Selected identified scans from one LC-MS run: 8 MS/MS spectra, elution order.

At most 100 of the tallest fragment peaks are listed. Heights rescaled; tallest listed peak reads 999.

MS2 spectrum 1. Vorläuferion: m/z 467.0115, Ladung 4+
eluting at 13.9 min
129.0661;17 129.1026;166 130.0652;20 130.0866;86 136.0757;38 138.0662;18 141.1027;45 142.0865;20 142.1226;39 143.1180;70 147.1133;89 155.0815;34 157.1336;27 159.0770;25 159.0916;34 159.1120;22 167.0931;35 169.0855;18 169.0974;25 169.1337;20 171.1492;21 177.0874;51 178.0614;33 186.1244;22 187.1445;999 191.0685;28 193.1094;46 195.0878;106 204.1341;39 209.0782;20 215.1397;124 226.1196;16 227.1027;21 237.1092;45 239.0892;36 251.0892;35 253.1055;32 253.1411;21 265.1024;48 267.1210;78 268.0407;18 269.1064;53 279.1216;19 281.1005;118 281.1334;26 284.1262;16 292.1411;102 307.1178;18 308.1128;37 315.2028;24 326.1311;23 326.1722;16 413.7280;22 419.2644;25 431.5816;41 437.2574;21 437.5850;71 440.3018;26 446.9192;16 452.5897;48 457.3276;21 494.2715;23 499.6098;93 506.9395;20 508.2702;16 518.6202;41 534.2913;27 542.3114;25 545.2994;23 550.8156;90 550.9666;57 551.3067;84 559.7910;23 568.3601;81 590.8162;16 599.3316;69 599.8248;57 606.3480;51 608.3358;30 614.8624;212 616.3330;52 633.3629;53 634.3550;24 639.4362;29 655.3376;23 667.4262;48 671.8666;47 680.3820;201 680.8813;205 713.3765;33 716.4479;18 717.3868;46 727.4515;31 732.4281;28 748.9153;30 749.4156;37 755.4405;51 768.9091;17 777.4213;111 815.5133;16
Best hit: TLPGHMGAERVTAQRLK
Reliability: near certain, 99%
Modifications: none
Chemical formula: C79H137N27O23S
Matched intensity: 49%
Taxon: Nitrospira moscoviensis
Identified fragments: y1 at 147.1133; y6 at 716.4479; y7 at 815.5133; y11++ at 614.8624; y12++ at 680.3820; y13++ at 748.9153; y13+++ at 499.6098; y14++ at 777.4213; y14+++ at 518.6202; y15+++ at 550.9666; b2 at 215.1397; y1-H2O at 129.1026; y1-NH3 at 130.0866; y11-NH3++ at 606.3480; y12-NH3++ at 671.8666; y14-NH3++ at 768.9091; a2 at 187.1445; int. PGH at 292.1411; int. GHM at 326.1311; y12++ 13C at 680.8813; y13++ 13C at 749.4156

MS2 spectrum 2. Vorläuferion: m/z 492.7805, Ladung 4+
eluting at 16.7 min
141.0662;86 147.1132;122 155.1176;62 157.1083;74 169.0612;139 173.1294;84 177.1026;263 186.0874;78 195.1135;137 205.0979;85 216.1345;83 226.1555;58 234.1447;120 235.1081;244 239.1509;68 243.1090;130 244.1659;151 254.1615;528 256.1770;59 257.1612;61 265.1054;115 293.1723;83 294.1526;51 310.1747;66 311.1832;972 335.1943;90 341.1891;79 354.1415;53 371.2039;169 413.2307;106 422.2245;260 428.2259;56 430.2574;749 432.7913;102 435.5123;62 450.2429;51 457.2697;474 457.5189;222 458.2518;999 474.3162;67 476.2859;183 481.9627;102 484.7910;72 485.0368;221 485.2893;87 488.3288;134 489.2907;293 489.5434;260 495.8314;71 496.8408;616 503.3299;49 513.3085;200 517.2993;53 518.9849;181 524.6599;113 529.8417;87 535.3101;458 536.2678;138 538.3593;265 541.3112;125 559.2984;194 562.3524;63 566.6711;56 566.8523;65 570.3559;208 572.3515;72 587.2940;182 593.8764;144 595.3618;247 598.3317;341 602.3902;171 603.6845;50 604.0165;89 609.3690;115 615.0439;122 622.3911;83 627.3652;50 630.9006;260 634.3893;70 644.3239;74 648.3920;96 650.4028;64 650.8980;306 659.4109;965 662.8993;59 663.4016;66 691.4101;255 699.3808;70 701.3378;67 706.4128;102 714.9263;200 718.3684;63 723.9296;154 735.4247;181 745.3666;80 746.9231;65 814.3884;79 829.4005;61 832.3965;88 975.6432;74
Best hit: RPGFEGGQM(+15.99)PLIRRLPK
Reliability: near certain, 99%
Modifications: oxidation on M9
Chemical formula: C87H146N28O22S
Matched intensity: 45%
Taxon: Nitrospira moscoviensis
Identified fragments: y1 at 147.1132; y2 at 244.1659; y8++ at 496.8408; y9++ at 570.3559; y10++ at 634.3893; y11++ at 662.8993; y12++ at 691.4101; b2 at 254.1615; b3 at 311.1832; b4 at 458.2518; b5 at 587.2940; b5++ at 294.1526; b7 at 701.3378; b8 at 829.4005; y2-H2O at 226.1555; y8-NH3 at 975.6432; y8-NH3++ at 488.3288; y9-CH4SO++ at 538.3593; y10-CH4SO++ at 602.3902; y11-CH4SO++ at 630.9006; y12-CH4SO++ at 659.4109; y13-H2O++ at 746.9231; b3-H2O at 293.1723; a4 at 430.2574; a5 at 559.2984; int. GGQ at 243.1090; y11++ 13C at 663.4016

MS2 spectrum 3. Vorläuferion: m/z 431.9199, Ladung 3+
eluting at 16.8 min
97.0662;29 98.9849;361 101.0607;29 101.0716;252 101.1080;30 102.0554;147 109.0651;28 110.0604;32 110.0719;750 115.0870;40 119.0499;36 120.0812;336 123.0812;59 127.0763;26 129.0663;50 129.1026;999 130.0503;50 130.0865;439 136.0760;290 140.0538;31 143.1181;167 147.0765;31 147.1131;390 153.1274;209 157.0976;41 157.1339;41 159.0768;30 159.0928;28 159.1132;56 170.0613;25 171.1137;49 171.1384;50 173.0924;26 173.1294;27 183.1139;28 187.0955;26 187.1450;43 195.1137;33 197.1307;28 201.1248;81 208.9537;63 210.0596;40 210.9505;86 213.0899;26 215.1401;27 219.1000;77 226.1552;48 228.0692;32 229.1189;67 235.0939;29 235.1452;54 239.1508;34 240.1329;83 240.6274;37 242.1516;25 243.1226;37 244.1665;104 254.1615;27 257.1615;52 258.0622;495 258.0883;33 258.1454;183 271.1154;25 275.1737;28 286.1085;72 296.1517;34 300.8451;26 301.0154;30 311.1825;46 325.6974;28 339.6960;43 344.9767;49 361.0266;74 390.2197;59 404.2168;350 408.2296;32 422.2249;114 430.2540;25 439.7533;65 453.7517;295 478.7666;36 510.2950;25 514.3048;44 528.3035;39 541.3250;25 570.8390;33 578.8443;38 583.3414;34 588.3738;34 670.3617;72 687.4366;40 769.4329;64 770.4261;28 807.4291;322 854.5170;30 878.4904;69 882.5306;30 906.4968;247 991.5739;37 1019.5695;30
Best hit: HWRVVEVIQK
Reliability: near certain, 99%
Modifications: none
Chemical formula: C60H96N18O14
Matched intensity: 50%
Taxon: Nitrospira moscoviensis
Identified fragments: y1 at 147.1131; y2 at 275.1737; y4++ at 244.1665; y9++ at 578.8443; b3++ at 240.6274; b5++ at 339.6960; b6 at 807.4291; b6++ at 404.2168; b7 at 906.4968; b7++ at 453.7517; b8 at 1019.5695; b8++ at 510.2950; y1-H2O at 129.1026; y1-NH3 at 130.0865; y2-H2O at 257.1615; y2-NH3 at 258.1454; a2 at 296.1517; int. WRVV at 541.3250; imm Q at 101.0716; imm K at 101.1080; imm E at 102.0554; imm H at 110.0719; imm W at 159.0928

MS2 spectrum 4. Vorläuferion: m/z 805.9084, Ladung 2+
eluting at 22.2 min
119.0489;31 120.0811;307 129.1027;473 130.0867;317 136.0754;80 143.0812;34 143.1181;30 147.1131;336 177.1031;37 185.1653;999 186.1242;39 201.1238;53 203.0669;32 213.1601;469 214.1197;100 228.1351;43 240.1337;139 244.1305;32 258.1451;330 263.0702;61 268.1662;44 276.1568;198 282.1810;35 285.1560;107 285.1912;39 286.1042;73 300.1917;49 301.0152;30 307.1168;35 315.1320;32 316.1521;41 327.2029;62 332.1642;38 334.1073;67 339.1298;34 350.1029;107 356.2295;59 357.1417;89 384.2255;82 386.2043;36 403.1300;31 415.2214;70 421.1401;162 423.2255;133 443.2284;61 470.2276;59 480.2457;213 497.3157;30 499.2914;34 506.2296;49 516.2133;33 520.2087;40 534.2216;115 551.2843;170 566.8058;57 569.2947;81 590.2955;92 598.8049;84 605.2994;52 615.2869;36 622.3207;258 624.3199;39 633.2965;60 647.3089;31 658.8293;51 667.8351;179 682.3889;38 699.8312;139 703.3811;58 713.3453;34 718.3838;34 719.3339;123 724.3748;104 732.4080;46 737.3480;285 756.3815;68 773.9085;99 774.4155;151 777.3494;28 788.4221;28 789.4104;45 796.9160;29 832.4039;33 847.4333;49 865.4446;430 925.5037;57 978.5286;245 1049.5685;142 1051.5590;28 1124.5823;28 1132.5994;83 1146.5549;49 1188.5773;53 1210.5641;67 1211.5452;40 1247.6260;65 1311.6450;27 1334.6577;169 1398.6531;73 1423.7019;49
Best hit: VLSDM(+15.99)AIKDAAGFEK
Reliability: near certain, 99%
Modifications: oxidation on M5
Chemical formula: C70H115N17O24S
Matched intensity: 77%
Taxon: Nitrospira moscoviensis
Identified fragments: y1 at 147.1131; y2 at 276.1568; y3 at 423.2255; y4 at 480.2457; y5 at 551.2843; y6 at 622.3207; y7 at 737.3480; y8 at 865.4446; y9 at 978.5286; y10 at 1049.5685; y11++ at 598.8049; y12 at 1311.6450; y13 at 1398.6531; y13++ at 699.8312; y14++ at 756.3815; b2 at 213.1601; b3 at 300.1917; b4 at 415.2214; b6 at 633.2965; y1-H2O at 129.1027; y1-NH3 at 130.0867; y2-H2O at 258.1451; y6-NH3 at 605.2994; y7-H2O at 719.3339; y8-H2O at 847.4333; y11-CH4SO at 1132.5994; y11-CH4SO++ at 566.8058; y11-NH3++ at 590.2955; y12-CH4SO at 1247.6260; y12-H2O++ at 647.3089; y13-CH4SO at 1334.6577; y13-CH4SO++ at 667.8351; y14-CH4SO++ at 724.3748; b3-H2O at 282.1810; b6-CH4SO at 569.2947; b6-H2O at 615.2869; b9-CH4SO at 925.5037; a2 at 185.1653; precursor-CH4SO++ at 773.9085; precursor-H2O++ at 796.9160; int. AA at 143.0812; int. LS at 201.1238; int. SD at 203.0669; int. KD at 244.1305; int. DM(+15.99) at 263.0702; int. DAAG at 315.1320; int. LSD at 316.1521; int. M(+15.99)AI at 332.1642; int. DM(+15.99)A at 334.1073; int. SDM(+15.99) at 350.1029; int. KDAA at 386.2043; int. SDM(+15.99)A at 421.1401; imm F at 120.0811; precursor-CH4SO++ 13C at 774.4155

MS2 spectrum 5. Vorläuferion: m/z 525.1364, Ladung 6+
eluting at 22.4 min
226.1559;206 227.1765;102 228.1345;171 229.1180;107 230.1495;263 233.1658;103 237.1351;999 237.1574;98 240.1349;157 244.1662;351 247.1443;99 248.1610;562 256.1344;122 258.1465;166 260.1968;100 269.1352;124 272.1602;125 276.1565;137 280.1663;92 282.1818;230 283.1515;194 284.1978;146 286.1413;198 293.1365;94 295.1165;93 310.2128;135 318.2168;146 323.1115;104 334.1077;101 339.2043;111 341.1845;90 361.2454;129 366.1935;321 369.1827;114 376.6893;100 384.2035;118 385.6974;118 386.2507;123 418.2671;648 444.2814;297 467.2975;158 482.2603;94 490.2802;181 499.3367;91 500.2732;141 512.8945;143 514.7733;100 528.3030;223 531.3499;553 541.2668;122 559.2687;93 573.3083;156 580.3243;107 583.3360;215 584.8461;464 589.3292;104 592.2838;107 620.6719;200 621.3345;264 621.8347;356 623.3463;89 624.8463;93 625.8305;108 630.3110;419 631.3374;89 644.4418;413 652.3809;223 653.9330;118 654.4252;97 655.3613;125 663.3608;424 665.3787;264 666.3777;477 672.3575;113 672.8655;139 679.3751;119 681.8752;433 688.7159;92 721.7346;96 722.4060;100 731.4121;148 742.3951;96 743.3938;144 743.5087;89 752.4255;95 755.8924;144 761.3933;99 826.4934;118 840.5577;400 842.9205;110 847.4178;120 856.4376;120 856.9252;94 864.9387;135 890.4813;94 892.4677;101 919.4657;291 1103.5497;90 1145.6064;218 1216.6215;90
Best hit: HVFEKENERVLESGGKPALGKPVLLGITK
Reliability: very likely, 90%
Modifications: none
Chemical formula: C142H237N39O41
Matched intensity: 33%
Taxon: Nitrospira moscoviensis
Identified fragments: y2 at 248.1610; y3 at 361.2454; y4 at 418.2671; y5 at 531.3499; y6 at 644.4418; y7 at 743.5087; y8 at 840.5577; y13++ at 653.9330; b2 at 237.1351; b3 at 384.2035; b6++ at 385.6974; b12++ at 755.8924; b15++ at 856.4376; y2-H2O at 230.1495; b3-H2O at 366.1935; b6-H2O++ at 376.6893; b15-H2O++ at 847.4178; int. GIT at 272.1602; int. PAL at 282.1818; int. LLG at 284.1978; int. PVL at 310.2128; int. PALG at 339.2043; int. PALGK at 467.2975

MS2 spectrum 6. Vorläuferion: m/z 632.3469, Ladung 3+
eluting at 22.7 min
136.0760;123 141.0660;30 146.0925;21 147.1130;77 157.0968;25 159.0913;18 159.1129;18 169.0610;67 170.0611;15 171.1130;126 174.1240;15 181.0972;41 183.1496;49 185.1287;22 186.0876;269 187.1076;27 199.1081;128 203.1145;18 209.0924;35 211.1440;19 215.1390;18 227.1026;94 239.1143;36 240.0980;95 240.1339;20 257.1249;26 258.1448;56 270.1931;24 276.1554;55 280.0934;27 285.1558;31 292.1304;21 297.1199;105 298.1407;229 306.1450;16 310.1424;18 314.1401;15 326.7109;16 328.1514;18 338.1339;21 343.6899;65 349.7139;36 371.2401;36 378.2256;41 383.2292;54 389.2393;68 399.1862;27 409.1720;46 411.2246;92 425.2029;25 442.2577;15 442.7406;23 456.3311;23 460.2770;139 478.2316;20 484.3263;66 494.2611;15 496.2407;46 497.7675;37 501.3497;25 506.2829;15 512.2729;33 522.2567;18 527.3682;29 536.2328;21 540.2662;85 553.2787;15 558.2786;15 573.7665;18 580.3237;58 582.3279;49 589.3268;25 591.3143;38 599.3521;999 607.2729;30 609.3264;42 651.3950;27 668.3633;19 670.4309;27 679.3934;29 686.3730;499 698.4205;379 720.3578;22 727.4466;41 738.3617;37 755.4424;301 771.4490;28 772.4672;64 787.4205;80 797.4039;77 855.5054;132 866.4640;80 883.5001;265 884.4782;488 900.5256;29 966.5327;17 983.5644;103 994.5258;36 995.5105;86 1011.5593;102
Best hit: RLTLDVGQQPTPEALEK
Reliability: near certain, 99%
Modifications: none
Chemical formula: C82H139N23O28
Matched intensity: 77%
Taxon: Nitrospira moscoviensis
Identified fragments: y1 at 147.1130; y2 at 276.1554; y3 at 389.2393; y4 at 460.2770; y6 at 686.3730; y6++ at 343.6899; y7 at 787.4205; y8 at 884.4782; y8++ at 442.7406; b2 at 270.1931; b3 at 371.2401; b4 at 484.3263; b5 at 599.3521; b6 at 698.4205; b6++ at 349.7139; b7 at 755.4424; b7++ at 378.2256; b8 at 883.5001; b8++ at 442.2577; b9 at 1011.5593; b9++ at 506.2829; y2-H2O at 258.1448; y6-H2O at 668.3633; y9-NH3 at 995.5105; b5-NH3 at 582.3279; b9-NH3 at 994.5258; b9-NH3++ at 497.7675; a4 at 456.3311; a7 at 727.4466; a8 at 855.5054; a9 at 983.5644; int. VG at 157.0968; int. PT-CO at 171.1130; int. PT-H2O at 181.0972; int. AL at 185.1287; int. GQ at 186.0876; int. PT at 199.1081; int. PE-H2O at 209.0924; int. LT at 215.1390; int. PE at 227.1026; int. QQ at 257.1249; int. VGQ at 285.1558; int. PEA at 298.1407; int. TPE-H2O at 310.1424; int. TPE at 328.1514; int. TPEA at 399.1862; int. PEAL at 411.2246; int. PTPE at 425.2029; int. PTPEA at 496.2407; int. PEALE at 540.2662; int. PTPEAL at 609.3264

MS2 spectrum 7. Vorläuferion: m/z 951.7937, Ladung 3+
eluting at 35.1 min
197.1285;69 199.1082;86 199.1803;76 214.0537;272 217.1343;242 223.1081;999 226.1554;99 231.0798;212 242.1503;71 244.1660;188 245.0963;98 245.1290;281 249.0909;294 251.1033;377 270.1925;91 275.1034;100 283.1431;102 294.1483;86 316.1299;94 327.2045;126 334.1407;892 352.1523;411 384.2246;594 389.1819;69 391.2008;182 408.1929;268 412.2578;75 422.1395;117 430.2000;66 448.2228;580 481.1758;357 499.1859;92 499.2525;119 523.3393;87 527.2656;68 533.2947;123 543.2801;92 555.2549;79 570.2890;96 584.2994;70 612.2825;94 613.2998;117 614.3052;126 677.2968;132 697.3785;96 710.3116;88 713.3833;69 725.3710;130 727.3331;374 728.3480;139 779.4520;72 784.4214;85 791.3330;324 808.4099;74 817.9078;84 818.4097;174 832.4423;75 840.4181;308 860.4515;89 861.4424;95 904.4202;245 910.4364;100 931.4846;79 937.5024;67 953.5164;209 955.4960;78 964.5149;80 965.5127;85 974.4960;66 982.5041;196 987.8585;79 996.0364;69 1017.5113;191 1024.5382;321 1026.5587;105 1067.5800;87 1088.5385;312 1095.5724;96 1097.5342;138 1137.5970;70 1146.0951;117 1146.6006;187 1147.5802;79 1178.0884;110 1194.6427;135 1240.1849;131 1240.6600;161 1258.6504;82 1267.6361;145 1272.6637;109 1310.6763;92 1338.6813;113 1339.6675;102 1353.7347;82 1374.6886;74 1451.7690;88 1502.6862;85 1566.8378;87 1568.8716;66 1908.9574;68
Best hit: SYTM(+15.99)PFYFGLKEDGIALINNDGPM(+15.99)K
Reliability: near certain, 99%
Modifications: oxidation on M4 and oxidation on M24
Chemical formula: C129H193N29O40S2
Matched intensity: 52%
Taxon: Nitrospira moscoviensis
Identified fragments: y2 at 294.1483; y3 at 391.2008; y4 at 448.2228; y6 at 677.2968; y7 at 791.3330; y8 at 904.4202; y9 at 1017.5113; y10 at 1088.5385; y12 at 1258.6504; y18++ at 974.4960; y21++ at 1178.0884; b2 at 251.1033; b3 at 352.1523; b4 at 499.1859; y3-CH4SO at 327.2045; y4-CH4SO at 384.2246; y5-CH4SO at 499.2525; y7-CH4SO at 727.3331; y8-CH4SO at 840.4181; y10-CH4SO at 1024.5382; y12-CH4SO at 1194.6427; y21-CH4SO++ at 1146.0951; b3-H2O at 334.1407; b4-H2O at 481.1758; a2 at 223.1081; int. GIA at 242.1503; int. PFY at 408.1929; int. ALIN at 412.2578; int. PFYFG at 612.2825; int. PFYFGL at 725.3710; y21-CH4SO++ 13C at 1146.6006

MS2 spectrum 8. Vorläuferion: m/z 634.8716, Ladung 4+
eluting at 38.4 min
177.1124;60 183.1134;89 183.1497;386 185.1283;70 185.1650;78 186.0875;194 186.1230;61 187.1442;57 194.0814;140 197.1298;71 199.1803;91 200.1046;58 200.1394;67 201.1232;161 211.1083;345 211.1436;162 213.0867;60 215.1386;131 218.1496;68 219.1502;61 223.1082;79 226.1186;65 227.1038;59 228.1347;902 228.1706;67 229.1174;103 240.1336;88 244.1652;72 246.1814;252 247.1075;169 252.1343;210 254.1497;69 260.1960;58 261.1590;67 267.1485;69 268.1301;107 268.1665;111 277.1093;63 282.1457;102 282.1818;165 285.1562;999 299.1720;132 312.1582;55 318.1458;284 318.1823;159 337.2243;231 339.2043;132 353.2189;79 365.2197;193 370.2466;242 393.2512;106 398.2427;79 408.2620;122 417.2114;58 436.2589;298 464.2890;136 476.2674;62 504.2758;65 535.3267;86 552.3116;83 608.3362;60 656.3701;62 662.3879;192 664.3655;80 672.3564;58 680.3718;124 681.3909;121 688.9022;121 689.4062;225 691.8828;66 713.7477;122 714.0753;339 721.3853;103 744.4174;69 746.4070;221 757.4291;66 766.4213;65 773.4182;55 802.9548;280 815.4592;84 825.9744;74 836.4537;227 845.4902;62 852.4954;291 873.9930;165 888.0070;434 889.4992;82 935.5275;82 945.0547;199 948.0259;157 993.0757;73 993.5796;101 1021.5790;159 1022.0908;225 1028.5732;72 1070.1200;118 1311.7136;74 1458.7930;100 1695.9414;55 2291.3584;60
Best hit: VQGIPGPLAVLDKARVELSEAFVK
Reliability: near certain, 99%
Modifications: none
Chemical formula: C116H194N30O33
Matched intensity: 52%
Taxon: Nitrospira moscoviensis
Identified fragments: y2 at 246.1814; y3 at 393.2512; y3++ at 197.1298; y4 at 464.2890; y6 at 680.3718; y12++ at 688.9022; y13++ at 746.4070; y14++ at 802.9548; y15++ at 852.4954; y16++ at 888.0070; y18++ at 993.0757; y18+++ at 662.3879; y19++ at 1021.5790; y19+++ at 681.3909; y20++ at 1070.1200; y20+++ at 713.7477; b2 at 228.1347; b3 at 285.1562; b4 at 398.2427; b6 at 552.3116; y2-H2O at 228.1706; b2-NH3 at 211.1083; b3-H2O at 267.1485; b3-NH3 at 268.1301; b20-NH3++ at 1028.5732; a2 at 200.1394; a4 at 370.2466; int. PGP at 252.1343; int. GIP at 268.1665; int. PLA at 282.1818; int. QGI at 299.1720; int. AFV at 318.1823; int. GPLA at 339.2043; int. IPGP at 365.2197; int. PGPLA at 436.2589; int. PGPLAV at 535.3267; y18++ 13C at 993.5796

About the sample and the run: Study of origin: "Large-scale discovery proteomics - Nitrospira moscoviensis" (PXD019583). Sample source (organism): Nitrospira moscoviensis. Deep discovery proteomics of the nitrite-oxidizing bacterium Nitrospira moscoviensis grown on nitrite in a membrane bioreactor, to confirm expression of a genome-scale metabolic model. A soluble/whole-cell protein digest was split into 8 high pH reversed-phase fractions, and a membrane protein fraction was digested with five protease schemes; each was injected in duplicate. Conditions of this sample: strain: M-1; genome: NZ_CP011801.1; material: cells; medium: NOB mineral salts medium with nitrite; setting: membrane bioreactor, steady state; extract: membrane protein fraction (DDM solubilised). Proteolysis: trypsin. Spectra from Q Exactive.